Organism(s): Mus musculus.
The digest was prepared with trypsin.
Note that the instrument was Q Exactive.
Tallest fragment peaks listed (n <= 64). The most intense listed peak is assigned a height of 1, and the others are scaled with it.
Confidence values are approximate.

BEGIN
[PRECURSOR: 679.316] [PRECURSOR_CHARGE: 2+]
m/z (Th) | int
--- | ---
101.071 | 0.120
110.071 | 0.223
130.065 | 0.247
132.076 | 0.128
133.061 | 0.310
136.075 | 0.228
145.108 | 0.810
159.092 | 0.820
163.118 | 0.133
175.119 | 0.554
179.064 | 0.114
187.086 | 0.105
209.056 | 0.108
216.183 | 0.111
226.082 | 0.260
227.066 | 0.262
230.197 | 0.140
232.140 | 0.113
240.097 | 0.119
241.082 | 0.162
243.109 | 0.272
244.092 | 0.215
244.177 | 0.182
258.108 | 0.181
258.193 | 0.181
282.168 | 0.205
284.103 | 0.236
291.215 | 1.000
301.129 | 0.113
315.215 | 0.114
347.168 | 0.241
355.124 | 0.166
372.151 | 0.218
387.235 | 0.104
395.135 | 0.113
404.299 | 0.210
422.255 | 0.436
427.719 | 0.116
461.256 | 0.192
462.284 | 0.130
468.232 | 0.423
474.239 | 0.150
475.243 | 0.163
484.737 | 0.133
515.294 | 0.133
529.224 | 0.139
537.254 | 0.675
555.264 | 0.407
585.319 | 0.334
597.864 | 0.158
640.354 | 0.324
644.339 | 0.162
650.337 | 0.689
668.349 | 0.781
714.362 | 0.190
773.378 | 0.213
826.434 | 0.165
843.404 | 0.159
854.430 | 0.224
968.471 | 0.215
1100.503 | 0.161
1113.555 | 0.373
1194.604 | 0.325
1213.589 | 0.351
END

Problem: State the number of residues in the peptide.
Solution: 10 residues in total.

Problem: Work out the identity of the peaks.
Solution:
* 133.06 = y1 +N
* 282.17 = b1 +[+144.1021]-H
* 468.23 = b3 +GE
* 555.26 = b4 +S
* 668.35 = b5 +L
* 854.43 = b6 +W
* 427.72 = b6 2+
* 968.47 = b7 +N
* 484.74 = b7 2+
* 244.09 = y2-H2O
* 372.15 = y3-H2O
* 537.25 = b4-H2O
* 650.34 = b5-H2O
* 640.35 = a5
* 826.43 = a6
* 101.07 = immonium Q
* 110.07 = immonium H
* 159.09 = immonium W
* 145.11 = cleaved tag

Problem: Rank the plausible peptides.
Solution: [+144.1021]-HGESLWNQEN (99%)

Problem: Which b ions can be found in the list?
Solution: b1, b3, b4, b5, b6 and b7.